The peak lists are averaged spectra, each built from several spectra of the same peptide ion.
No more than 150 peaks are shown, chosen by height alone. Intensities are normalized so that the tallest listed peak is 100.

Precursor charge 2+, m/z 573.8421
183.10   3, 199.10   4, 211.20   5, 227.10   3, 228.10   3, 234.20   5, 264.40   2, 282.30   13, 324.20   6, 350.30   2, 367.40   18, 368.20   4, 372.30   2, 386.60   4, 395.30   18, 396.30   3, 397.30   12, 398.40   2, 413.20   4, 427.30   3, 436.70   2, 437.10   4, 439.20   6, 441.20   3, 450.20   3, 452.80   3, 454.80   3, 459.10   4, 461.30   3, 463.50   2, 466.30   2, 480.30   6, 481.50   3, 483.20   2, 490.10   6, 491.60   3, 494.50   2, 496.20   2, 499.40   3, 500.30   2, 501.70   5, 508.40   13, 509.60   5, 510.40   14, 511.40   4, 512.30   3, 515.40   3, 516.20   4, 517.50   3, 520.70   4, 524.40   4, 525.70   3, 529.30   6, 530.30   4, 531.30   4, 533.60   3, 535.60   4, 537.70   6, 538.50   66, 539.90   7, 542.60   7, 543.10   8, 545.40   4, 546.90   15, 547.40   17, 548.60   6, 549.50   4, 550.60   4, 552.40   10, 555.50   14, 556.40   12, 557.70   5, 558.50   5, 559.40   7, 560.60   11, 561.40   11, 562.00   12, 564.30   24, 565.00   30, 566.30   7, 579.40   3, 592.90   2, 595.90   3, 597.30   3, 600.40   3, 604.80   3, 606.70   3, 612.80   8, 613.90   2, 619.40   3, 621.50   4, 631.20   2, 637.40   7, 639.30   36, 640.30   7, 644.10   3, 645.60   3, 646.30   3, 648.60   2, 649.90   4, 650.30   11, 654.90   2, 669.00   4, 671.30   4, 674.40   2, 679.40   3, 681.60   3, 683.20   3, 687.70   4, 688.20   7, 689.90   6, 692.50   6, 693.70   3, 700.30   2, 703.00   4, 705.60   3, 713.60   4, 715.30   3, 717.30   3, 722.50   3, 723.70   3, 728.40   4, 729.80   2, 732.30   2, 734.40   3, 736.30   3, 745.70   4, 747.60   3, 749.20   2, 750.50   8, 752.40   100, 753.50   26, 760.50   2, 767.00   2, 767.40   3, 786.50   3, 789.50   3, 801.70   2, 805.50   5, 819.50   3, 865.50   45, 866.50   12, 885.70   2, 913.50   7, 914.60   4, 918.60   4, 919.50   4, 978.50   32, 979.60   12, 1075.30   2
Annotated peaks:
234.20,y_2
397.30,y_3
510.40,y_4
639.30,y_5
752.40,y_6
865.50,y_7
978.50,y_8
538.50,y_9++
282.30,b_3
395.30,b_4
508.40,b_5
637.40,b_6
750.50,b_7
913.50,b_8
619.40,b_6-H2O
367.40,a_4
565.00,p-H2O++
396.30,b_4 M+1
398.40,y_3 M+1
511.40,y_4 M+1
640.30,y_5 M+1
753.50,y_6 M+1
866.50,y_7 M+1
914.60,b_8 M+1
979.60,y_8 M+1
Peptide call: APLILELYSK (confidence 99%)
Bond coverage: 8 of 9

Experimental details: The sample is from Schizosaccharomyces pombe. Fragmentation | CID. Expect fragment mass errors of up to 0.5 m/z.